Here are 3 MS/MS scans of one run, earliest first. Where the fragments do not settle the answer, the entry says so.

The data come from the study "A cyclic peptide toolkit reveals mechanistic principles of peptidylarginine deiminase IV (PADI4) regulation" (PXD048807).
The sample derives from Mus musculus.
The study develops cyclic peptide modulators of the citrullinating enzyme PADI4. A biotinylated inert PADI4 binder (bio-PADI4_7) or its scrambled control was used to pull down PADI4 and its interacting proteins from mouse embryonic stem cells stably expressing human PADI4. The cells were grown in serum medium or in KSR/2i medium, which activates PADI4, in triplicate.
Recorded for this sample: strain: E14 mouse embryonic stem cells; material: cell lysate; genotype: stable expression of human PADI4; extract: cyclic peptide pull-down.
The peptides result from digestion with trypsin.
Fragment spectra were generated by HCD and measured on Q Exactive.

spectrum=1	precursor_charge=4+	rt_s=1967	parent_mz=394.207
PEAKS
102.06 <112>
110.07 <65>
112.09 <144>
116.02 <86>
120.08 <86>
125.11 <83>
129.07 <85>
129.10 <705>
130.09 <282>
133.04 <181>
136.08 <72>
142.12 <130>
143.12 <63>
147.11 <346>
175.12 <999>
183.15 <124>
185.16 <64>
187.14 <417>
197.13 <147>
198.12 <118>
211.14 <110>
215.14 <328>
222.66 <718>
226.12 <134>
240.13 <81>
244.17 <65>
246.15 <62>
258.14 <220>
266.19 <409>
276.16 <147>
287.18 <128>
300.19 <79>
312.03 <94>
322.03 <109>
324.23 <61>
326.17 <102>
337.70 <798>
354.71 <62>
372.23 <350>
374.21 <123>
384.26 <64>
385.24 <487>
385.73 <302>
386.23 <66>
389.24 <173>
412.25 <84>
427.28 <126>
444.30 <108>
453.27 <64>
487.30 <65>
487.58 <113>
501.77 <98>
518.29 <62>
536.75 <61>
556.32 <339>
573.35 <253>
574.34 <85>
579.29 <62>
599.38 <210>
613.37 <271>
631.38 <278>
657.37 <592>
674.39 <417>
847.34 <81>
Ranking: {"TVYGDQSLHRELR": "35%", "other": "65%"}
Matched peaks: 175.12 -> y1; 573.35 -> y4; 287.18 -> y4^2+; 412.25 -> y6^2+; 579.29 -> b10^2+; 556.32 -> y4-NH3; 102.06 -> imm. E; 110.07 -> imm. H; 112.09 -> imm. R-NH3; 136.08 -> imm. Y

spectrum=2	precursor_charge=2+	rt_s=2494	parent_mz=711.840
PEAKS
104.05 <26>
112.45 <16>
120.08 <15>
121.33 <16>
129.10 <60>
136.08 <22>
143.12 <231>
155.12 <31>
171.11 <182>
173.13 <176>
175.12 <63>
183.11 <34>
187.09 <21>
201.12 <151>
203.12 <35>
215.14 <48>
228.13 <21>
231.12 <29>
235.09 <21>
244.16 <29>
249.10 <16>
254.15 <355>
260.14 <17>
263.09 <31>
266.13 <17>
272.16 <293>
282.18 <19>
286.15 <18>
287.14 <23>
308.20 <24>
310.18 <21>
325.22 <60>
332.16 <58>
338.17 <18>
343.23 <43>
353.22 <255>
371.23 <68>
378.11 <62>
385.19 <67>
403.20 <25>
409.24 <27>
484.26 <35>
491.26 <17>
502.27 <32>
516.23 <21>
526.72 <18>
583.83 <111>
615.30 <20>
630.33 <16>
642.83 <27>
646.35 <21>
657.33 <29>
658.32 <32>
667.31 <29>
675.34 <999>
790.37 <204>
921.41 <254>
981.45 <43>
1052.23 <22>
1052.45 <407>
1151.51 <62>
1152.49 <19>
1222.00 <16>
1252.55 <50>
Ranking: {"AVTVMMDPSSTQR": "99%"}
Calculated mass: 1421.6643 Da; Organism: Mus musculus
Matched peaks: 175.12 -> y1; 491.26 -> y4; 675.34 -> y6; 338.17 -> y6^2+; 790.37 -> y7; 921.41 -> y8; 1052.45 -> y9; 526.72 -> y9^2+; 1151.51 -> y10; 1252.55 -> y11; 171.11 -> b2; 272.16 -> b3; 371.23 -> b4; 502.27 -> b5; 286.15 -> y2-NH3; 657.33 -> y6-H2O; 667.31 -> y12-H2O^2+; 254.15 -> b3-H2O; 353.22 -> b4-H2O; 484.26 -> b5-H2O; 615.30 -> b6-H2O; 143.12 -> a2; 244.16 -> a3; 343.23 -> a4; 173.13 -> int. VT-CO; 183.11 -> int. VT-H2O; 201.12 -> int. VT; 203.12 -> int. VM-CO; 231.12 -> int. VM; 235.09 -> int. MM-CO; 263.09 -> int. MM; 332.16 -> int. TVM; 378.11 -> int. MMD; 104.05 -> imm. M

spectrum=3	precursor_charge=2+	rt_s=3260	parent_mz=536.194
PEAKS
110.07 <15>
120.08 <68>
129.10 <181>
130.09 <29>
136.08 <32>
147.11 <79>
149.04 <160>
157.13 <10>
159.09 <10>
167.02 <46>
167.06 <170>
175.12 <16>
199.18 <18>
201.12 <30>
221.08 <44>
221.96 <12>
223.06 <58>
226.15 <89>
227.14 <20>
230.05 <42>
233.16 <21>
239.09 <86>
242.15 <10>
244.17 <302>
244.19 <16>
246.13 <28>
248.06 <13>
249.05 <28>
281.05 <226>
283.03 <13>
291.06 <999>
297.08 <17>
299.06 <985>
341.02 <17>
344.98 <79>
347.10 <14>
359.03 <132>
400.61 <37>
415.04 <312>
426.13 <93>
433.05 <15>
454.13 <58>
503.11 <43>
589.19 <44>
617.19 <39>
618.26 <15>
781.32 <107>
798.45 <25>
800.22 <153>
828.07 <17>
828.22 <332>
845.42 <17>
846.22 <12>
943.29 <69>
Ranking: unassigned